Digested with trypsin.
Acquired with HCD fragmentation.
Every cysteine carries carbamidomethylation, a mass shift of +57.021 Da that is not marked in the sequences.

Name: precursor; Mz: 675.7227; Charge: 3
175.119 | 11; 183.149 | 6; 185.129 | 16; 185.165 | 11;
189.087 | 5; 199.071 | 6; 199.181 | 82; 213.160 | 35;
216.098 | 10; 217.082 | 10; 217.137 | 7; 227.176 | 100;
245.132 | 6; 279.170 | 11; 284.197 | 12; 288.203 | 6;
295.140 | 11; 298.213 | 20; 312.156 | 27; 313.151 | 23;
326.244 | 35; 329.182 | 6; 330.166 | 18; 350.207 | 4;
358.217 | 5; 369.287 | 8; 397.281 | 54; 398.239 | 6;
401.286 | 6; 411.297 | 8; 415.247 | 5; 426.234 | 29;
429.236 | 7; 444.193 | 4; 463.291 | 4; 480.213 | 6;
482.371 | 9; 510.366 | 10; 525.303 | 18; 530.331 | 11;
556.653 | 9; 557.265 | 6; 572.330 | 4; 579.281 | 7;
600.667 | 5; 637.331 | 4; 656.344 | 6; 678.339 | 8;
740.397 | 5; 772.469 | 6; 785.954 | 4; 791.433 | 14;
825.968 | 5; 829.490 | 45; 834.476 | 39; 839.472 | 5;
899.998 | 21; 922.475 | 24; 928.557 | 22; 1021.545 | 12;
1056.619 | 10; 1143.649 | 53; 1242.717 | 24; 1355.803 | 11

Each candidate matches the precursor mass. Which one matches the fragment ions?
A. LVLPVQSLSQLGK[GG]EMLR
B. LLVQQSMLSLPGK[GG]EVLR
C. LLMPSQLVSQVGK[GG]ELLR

C, LLMPSQLVSQVGK[GG]ELLR. b and y ions matched in the spectrum: 4 for A, 5 for B and 18 for C.

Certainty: 99%
Peak assignments: y1 +R = 175.12, y2 +L = 288.20, y3 +L = 401.29, y4 +E = 530.33, y5 +K[GG] = 772.47, y6 +G = 829.49, y6(2+) = 415.25, y7 +V = 928.56, y8 +Q = 1056.62, y9 +S = 1143.65, y9(2+) = 572.33, y10 +V = 1242.72, y11 +L = 1355.80, y13(2+) +SQ = 785.95, y14(2+) +P = 834.48, y14(3+) = 556.65, y15(2+) +M = 900.00, b2 +LL = 227.18, b3 +M = 358.22, y14-NH3(2+) = 825.97, a2 = 199.18, int(LV-CO) = 185.17, int(LV) = 213.16, int(SQ) = 216.10, int(LM-CO) = 217.14, int(LM) = 245.13, int(PSQ-H2O) = 295.14, int(PSQ) = 313.15, int(SQL) = 329.18, int(PSQL) = 426.23, int(MPSQ) = 444.19, int(PSQLV) = 525.30